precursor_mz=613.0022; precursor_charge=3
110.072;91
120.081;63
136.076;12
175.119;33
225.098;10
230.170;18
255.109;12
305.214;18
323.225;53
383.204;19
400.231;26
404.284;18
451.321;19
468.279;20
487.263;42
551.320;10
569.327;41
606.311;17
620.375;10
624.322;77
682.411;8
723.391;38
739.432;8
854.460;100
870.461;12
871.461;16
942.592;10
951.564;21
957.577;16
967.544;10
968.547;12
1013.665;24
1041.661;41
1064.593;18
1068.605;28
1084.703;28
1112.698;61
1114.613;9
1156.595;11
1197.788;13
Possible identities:
* (tmtpro)-YTIGDIFVHSPQR (prob. 0.99)
PTMs: a TMTpro tag on the N-terminus
Formula: C78[13C]7H130N20[15N]2O23
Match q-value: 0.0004
Protein: Signal-induced proliferation-associated 1-like protein 2 (SIPA1L2, Q9P2F8)
Protein's organism: Homo sapiens
Measured neutral mass: 1835.985 Da
Residues whose order the peaks leave open: P11-Q12
Labelled peaks: 854.460 (b5+), 110.072 (imm. H), 624.322 (y5+), 120.081 (imm. F), 487.263 (y4+), 569.327 (b2+), 723.391 (y6+), 175.119 (y1+), 400.231 (y3+), 468.279 (b1+), 383.204 (y3-NH3+), 305.214 (intact tag), 606.311 (y5-H2O+), 136.076 (imm. Y), 870.461 (y7+), 225.098 (int(HS)), 551.320 (b2-H2O+), 967.544 (b6+), 1114.613 (b7+), 682.411 (b3+), 739.432 (b4+)

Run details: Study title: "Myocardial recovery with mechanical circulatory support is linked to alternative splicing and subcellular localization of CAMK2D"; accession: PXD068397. organism=Homo sapiens. Digestion was done with trypsin. The data come from Q Exactive HF-X. These are deconvoluted peaks, so an ion of higher charge, the precursor included, can appear at its 1+ m/z.